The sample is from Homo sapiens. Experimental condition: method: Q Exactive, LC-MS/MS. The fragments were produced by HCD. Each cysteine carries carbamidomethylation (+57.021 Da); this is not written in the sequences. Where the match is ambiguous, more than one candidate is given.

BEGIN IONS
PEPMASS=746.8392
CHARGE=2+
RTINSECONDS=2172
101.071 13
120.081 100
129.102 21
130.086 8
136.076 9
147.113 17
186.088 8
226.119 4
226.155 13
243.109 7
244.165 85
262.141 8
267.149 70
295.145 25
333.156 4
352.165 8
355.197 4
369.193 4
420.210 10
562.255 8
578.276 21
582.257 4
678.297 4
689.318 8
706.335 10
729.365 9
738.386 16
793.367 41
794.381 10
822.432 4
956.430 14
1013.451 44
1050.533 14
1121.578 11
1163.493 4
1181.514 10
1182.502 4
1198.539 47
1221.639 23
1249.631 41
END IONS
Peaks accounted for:
- 101.071: imm Q
- 120.081: imm F
- 129.102: y(1)-H2O+
- 130.086: y(1)-NH3+
- 136.076: imm Y
- 147.113: y(1)+
- 186.088: int. GQ
- 243.109: int. GQG
- 262.141: y(2)+
- 267.149: a(2)+
- 295.145: b(2)+
- 333.156: int. FGQ
- 352.165: b(3)+
- 420.210: y(4)+
- 562.255: y(11)-H2O++
- 578.276: y(6)+
- 706.335: y(7)+
- 793.367: y(8)+
- 956.430: y(9)+
- 1013.451: y(10)+
- 1181.514: y(12)-NH3+
- 1198.539: y(12)+
Assignment: FFGQGYSQGTGTDK (confident, 99%)
PTMs: none
Theoretical neutral mass: 1491.6630 Da
Share of listed intensity explained: 66%
Bond coverage: 10 of 13
Species: Homo sapiens
Neutral mass: 1491.664 Da